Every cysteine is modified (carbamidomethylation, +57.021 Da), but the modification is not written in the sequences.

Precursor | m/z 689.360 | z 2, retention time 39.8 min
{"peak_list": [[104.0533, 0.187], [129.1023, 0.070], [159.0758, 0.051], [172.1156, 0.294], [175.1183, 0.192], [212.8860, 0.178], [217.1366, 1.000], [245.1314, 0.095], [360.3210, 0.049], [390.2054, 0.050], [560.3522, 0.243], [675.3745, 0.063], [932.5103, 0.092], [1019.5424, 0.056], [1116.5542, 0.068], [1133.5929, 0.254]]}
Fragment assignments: y1+ 175.1183, y5+ 560.3522, y6+ 675.3745, y9+ 932.5103, y10+ 1019.5424, y11+ 1133.5929, b2+ 245.1314, y11-NH3+ 1116.5542, a2+ 217.1366, imm M 104.0533
Top hit: MINSGSLDGLSKR
Confidence: 99%
PTMs: none
Chemical formula: C56H100N18O20S
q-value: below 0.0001
Precursor neutral mass: 1376.705 Da
Stretches of unproven order: M1-I2, G5-L7, G9-K12

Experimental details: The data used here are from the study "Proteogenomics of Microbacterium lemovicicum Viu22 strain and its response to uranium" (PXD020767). Sample species: Microbacterium sp. LEw-1055. The sample: strain: Viu22. The proteins had been digested by trypsin. What were the spectra measured on? Q Exactive HF.